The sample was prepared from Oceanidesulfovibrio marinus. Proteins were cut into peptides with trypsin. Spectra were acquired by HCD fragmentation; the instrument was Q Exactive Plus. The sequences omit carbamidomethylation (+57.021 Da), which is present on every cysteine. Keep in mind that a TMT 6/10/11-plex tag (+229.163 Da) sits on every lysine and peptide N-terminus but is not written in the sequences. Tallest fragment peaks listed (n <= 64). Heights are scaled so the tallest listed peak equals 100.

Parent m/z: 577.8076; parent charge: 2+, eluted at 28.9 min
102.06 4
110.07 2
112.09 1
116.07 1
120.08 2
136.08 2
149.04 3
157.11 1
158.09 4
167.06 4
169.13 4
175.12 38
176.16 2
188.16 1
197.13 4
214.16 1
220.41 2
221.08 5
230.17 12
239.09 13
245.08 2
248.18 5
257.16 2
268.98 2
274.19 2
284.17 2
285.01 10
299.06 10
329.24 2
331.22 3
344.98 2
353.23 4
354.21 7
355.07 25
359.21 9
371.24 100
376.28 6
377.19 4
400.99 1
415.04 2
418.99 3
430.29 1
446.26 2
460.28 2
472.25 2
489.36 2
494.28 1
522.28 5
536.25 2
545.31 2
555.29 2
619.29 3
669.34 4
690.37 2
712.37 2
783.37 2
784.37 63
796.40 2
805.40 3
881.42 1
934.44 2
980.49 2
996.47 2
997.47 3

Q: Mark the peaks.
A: 175.12 y1 +R; 274.19 y2 +V; 371.24 y3 +P; 796.40 y6 +YFD; 359.21 b1 +E; 522.28 b2 +Y; 669.34 b3 +F; 784.37 b4 +D; 881.42 b5 +P; 980.49 b6 +V; 157.11 y1-H2O; 158.09 y1-NH3; 257.16 y2-NH3; 353.23 y3-H2O; 354.21 y3-NH3; 331.22 a1; 494.28 a2; 169.13 PV-CO internal; 197.13 PV internal; 102.06 immonium E; 112.09 immonium R-NH3; 120.08 immonium F; 136.08 immonium Y; 230.17 whole tag

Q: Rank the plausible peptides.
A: {"EYFDPVR": "99%"}